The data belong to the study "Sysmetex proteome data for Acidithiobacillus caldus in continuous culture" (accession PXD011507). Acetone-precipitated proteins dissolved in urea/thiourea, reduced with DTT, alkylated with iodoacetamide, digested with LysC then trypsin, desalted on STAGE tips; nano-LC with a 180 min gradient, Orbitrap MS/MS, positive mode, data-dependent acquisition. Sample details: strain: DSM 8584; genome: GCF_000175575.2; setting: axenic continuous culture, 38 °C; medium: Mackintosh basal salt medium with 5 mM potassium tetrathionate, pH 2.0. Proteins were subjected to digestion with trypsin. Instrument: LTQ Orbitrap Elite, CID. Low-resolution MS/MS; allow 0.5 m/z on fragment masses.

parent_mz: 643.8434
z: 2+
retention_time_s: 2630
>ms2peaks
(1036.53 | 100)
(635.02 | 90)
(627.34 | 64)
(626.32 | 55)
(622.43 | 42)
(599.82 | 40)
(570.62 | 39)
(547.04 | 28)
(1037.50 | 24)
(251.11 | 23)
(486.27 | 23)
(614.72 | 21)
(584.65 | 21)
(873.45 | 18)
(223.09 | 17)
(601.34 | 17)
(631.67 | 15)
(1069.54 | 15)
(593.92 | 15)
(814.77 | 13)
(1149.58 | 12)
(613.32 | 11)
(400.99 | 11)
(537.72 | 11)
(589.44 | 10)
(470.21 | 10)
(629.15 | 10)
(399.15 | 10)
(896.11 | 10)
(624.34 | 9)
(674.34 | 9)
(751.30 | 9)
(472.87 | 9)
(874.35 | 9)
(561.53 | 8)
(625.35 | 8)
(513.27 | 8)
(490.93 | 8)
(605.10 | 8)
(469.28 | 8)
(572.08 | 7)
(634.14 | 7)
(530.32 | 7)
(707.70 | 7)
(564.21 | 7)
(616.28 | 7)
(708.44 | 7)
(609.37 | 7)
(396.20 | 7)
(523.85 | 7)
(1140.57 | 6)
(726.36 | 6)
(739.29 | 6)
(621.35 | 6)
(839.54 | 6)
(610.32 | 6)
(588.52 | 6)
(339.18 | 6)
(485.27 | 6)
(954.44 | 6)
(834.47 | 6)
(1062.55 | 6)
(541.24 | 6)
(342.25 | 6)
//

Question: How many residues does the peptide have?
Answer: Length: 11 residues.

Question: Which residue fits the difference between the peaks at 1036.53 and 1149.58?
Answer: The residue matching the gap of 113.05 is leucine or isoleucine (L/I), residue mass 113.08.

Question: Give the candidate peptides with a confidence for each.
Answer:
* HIYAQIIDDAK (prob. 99%)

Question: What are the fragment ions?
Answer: a2 223.09, b2 251.11, b3-H2O 396.20, b4 485.27, b5 613.32, precursor-H2O(2+) 635.02, y6 674.34, b6-H2O 708.44, b6 726.36, b7 839.54, y8 873.45, y8 13C 874.35, b8 954.44, y9 1036.53, y9 13C 1037.50, b9 1069.54, b10 1140.57, y10 1149.58

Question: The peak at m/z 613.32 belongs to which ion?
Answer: Ion b5 is the peak at m/z 613.32: the first 5 residues (HIYAQ), charge 1+.